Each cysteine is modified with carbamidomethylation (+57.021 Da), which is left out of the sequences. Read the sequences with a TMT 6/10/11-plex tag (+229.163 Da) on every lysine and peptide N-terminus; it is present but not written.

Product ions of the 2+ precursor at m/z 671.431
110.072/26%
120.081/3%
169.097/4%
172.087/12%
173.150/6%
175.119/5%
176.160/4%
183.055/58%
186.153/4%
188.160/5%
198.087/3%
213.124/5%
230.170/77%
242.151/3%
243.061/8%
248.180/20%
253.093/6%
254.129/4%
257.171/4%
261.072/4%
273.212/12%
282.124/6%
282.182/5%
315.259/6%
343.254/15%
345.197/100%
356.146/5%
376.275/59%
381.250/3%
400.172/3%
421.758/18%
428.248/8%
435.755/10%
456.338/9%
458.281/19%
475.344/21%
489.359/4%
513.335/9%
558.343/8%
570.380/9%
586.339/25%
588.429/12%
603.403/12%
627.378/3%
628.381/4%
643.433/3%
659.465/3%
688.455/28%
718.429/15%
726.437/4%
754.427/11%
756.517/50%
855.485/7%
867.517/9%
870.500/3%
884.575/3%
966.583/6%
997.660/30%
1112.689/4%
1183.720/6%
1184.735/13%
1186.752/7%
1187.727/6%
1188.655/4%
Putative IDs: {"N(deam)LQPAIVK": "99%"}
Theoretical neutral mass: 1340.8433 Da; Backbone bonds with an ion: 7 of 7; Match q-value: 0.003; Observed mass: 1340.847 Da
Identified fragments: 169.097: PA internal; 230.170: whole tag; 242.151: LQ internal; 282.182: PAI internal; 345.197: b1; 376.275: y1; 381.250: PAIV internal; 458.281: b2; 475.344: y2; 558.343: a3; 586.339: b3; 588.429: y3; 659.465: y4; 726.437: a5; 754.427: b5; 756.517: y5; 867.517: b6; 884.575: y6; 966.583: b7; 997.660: y7

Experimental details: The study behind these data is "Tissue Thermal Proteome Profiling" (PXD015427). This one is from Rattus norvegicus. Proteolysis was carried out with trypsin. The fragmentation method was HCD, and the measurements were made on Q Exactive.